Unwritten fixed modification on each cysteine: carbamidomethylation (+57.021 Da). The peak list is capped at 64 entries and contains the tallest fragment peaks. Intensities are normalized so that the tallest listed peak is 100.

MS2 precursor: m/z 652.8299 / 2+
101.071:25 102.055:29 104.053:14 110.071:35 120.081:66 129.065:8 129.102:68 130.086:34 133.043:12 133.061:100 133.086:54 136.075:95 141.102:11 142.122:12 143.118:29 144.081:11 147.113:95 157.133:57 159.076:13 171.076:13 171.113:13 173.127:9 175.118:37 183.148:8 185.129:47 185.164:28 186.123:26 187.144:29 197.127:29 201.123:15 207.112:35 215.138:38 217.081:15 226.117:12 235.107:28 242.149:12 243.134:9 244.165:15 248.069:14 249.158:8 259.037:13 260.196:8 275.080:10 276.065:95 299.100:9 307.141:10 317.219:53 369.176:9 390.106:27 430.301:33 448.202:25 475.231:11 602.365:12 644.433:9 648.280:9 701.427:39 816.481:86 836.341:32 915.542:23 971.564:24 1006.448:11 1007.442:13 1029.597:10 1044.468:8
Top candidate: DCNVGDTIIGIK - 0.99
Calculated monoisotopic mass: 1303.6442 Da | Precursor mass error: +0.8 ppm | Bonds covered: 8 of 11 | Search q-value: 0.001 | Precursor neutral mass: 1303.645 Da | Order not shown by the fragments: D1-C2, G5-D6, T7-I8
Interpreted peaks: 147.113 y1, 260.196 y2, 317.219 y3, 430.301 y4, 644.433 y6, 816.481 y8, 915.542 y9, 1029.597 y10, 276.065 b2, 390.106 b3, 129.102 y1-H2O, 130.086 y1-NH3, 248.069 a2, 133.043 imm(C(cam))

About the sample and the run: The sample: organism: human gut metagenome; material: feces. Protein digestion was performed with trypsin. Acquired on Q Exactive HF.